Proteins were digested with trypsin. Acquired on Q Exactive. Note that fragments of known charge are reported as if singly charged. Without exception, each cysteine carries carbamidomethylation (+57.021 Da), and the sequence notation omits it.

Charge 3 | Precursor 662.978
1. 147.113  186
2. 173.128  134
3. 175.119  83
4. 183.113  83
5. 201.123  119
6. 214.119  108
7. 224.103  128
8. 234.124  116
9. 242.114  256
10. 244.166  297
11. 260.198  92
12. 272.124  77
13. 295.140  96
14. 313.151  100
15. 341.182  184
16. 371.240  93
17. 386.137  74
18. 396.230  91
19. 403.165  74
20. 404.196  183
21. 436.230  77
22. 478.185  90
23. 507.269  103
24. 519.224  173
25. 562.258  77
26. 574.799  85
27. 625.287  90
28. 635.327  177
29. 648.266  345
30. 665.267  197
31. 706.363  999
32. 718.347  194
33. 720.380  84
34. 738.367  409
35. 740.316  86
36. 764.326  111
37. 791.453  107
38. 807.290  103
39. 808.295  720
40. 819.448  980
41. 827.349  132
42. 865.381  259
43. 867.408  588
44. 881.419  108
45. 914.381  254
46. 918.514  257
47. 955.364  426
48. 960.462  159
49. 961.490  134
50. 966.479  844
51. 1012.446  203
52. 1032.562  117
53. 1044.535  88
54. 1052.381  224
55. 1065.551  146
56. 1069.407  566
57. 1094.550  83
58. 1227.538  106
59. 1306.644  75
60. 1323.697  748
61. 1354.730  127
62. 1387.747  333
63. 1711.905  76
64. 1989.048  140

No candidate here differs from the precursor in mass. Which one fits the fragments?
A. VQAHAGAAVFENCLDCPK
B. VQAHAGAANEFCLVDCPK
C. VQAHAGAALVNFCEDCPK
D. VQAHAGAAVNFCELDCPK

Option C. Matching the b and y ions to the spectrum gives 8 for A, 8 for B, 16 for C and 8 for D.

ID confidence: 0.99
Annotated peaks:
b8+	706.363
b9+	819.448
y6+	808.295
y8+	1069.407
y7+	955.364
y5+	648.266
y2+	244.166
b10+	918.514
y8-NH3+	1052.381
y1+	147.113
y3+	404.196
b7+	635.327
y4+	519.224
b11+	1032.562
int. VN	214.119
a9+	791.453
b5+	507.269
y7++	478.185
b4+	436.230